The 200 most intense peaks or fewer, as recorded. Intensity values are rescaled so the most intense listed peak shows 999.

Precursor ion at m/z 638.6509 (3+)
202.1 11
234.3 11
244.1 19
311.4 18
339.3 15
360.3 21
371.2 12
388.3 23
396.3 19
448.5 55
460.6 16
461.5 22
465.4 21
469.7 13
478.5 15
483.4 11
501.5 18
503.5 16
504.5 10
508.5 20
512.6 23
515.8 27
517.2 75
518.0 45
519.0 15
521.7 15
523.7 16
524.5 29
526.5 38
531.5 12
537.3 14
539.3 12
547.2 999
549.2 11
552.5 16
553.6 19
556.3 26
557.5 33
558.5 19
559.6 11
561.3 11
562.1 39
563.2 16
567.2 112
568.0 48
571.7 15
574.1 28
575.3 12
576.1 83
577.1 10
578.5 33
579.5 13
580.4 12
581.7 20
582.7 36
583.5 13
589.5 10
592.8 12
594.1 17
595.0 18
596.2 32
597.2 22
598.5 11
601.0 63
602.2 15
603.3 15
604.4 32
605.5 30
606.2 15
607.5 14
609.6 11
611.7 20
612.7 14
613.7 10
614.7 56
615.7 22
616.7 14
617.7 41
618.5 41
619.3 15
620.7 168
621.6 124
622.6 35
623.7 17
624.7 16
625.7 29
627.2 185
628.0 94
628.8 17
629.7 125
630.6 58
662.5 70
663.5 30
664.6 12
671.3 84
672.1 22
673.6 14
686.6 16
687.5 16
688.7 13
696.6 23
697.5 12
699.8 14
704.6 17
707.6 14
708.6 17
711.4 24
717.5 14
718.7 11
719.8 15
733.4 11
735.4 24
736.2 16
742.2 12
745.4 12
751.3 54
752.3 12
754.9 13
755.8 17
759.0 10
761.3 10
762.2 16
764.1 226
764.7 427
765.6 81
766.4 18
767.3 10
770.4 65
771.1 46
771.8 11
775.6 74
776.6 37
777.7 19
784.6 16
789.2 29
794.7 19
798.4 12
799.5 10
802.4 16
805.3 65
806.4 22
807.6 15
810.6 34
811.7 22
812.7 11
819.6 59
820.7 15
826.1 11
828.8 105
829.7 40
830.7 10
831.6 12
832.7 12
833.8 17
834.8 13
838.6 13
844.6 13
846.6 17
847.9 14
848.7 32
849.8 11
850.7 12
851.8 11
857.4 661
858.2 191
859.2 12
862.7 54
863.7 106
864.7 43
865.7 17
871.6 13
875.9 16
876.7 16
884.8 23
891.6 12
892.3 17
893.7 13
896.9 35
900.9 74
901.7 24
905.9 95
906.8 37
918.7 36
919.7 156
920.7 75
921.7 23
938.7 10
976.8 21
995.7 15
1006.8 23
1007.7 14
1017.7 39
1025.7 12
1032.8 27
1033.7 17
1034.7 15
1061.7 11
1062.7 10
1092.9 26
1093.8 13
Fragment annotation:
b(4) 388.3
b(11)-H2O++ 567.2
b(11)++ 576.1
y(12)++ 671.3
y(14)++ 764.1
y(7) 764.7
y(7) isotope 765.6
y(15)++ 828.8
y(16)++ 857.4
y(8) 863.7
y(8) isotope 864.7
y(9) 976.8
Call: NSGEGELNHLVGADFVQK (confidence 0.99)
PTMs: none; Chemical formula: C82H128N24O29; Calculated mass: 1912.9279 Da; Precursor mass error: +1.5 ppm; Backbone bonds with an ion: 7 of 17; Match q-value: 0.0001; Protein match: phosphoacetylglucosamine mutase (SELMODRAFT_125464, D8SUW9); Position in protein: 223-240; Species: Selaginella moellendorffii; Neutral mass: 1912.931 Da

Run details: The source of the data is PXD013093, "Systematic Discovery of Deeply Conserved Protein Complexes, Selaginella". Derived from Selaginella moellendorffii. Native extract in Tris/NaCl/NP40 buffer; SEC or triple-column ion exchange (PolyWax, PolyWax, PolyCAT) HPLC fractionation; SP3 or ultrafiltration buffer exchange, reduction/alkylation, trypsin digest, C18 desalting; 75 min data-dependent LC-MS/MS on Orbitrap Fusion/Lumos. Protein cleavage by trypsin. Mass spectrometer: Orbitrap Fusion Lumos. Fragment m/z values are accurate only to about 0.5.